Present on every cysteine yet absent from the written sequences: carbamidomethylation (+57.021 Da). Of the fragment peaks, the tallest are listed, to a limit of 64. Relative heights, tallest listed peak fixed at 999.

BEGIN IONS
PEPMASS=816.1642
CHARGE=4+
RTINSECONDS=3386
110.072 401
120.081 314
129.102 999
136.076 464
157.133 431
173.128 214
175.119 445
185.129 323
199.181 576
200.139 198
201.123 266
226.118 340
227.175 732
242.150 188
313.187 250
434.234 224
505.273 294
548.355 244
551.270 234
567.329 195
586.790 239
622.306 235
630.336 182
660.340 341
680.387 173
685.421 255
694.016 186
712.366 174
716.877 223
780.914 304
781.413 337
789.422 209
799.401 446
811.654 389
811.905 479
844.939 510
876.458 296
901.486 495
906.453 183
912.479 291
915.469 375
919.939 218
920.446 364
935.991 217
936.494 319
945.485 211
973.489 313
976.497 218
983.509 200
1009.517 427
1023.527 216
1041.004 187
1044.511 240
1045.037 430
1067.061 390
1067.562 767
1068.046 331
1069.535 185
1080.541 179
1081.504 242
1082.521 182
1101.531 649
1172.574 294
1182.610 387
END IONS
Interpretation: RVEELGDLAQAHIQQLSEAAGEDDHFLIR with an M+1 precursor (good)
Calculated mass: 3259.6222 Da | Matched intensity: 62% | Cleavages seen: 18 of 28 | From protein: RAB7A-interacting MON1-CCZ1 complex subunit 1 (RIMOC1, A6NDU8) | Protein positions: 11-39 | Observed mass: 3260.628 Da (M+1 peak)
Fragment ions:
Imm-H: 110.07
b2-NH3^2: 120.08
internal LA-CO: 157.13
internal LS-CO: 173.13
y1: 175.12
internal LA: 185.13
internal LI-CO: 199.18
internal LS: 201.12
internal LI: 227.18
internal IQ: 242.15
internal LAQ: 313.19
y4: 548.36
y9^2: 551.27
y10^2: 586.79
y11^2: 622.31
b17^3: 630.34
b12^2: 660.34
y5: 685.42
b13^2: 716.88
b14^2: 780.91
b14^2 13C: 781.41
b7: 799.40
p-NH3^4: 811.65
p-NH3^4 13C: 811.91
b15^2: 844.94
b16^2: 901.49
b8: 912.48
y7: 915.47
b17-H2O^2: 935.99
b17-NH3^2: 936.49
b9: 983.51
b18^2: 1009.52
y8: 1044.51
b19^2: 1045.04
y9: 1101.53
y10: 1172.57
b11: 1182.61

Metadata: Sample from Homo sapiens. The digestion used trypsin. The peptide ions were fragmented by HCD.